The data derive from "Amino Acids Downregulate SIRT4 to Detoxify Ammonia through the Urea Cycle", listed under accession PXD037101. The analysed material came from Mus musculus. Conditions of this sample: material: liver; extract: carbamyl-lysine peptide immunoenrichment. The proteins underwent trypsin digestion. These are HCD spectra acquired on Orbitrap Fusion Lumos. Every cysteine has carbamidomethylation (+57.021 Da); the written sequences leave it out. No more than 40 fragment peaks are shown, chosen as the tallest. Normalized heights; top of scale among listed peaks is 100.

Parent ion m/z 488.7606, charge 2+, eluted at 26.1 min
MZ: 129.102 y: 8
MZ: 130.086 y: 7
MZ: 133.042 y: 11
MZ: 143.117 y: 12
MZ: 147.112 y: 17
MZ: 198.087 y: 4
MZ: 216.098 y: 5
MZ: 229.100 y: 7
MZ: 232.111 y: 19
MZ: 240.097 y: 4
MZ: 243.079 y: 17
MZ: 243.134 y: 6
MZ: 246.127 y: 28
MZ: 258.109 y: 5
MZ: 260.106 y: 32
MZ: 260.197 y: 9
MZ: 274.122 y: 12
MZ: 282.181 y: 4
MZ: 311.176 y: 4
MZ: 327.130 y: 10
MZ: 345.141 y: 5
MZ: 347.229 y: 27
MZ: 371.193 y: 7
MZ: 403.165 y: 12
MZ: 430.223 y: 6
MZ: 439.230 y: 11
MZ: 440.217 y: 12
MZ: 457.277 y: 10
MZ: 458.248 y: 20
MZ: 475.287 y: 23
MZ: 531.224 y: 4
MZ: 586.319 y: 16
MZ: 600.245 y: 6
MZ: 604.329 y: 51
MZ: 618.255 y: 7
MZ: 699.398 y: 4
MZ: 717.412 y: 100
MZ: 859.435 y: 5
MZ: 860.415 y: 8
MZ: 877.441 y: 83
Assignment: VCLEQSLK
Est. probability: 0.99
Elemental formula: C41H73N11O14S
Monoisotopic mass: 975.5059 Da
Precursor error: +0.7 ppm
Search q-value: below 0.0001
Order taken from the database: none
Explained peaks: 717.412 y_6, 877.441 y_7, 604.329 y_5, 260.106 b_2, 246.127 internal CL-CO, 347.229 y_3, 475.287 y_4, 232.111 a_2, 147.112 y_1, 586.319 y_5-H2O, 403.165 internal CLE, 274.122 internal CL, 133.042 imm. C(cam), 439.230 y_7^2+, 327.130 internal EQS-H2O, 457.277 y_4-H2O, 260.197 y_2, 129.102 y_1-H2O, 860.415 y_7-NH3, 371.193 internal LEQ, 130.086 y_1-NH3, 430.223 y_7-H2O^2+, 243.134 internal LE, 345.141 internal EQS, 258.109 internal EQ, 216.098 internal QS, 859.435 y_7-H2O, 531.224 internal CLEQ, 699.398 y_6-H2O, 240.097 internal EQ-H2O, 198.087 internal QS-H2O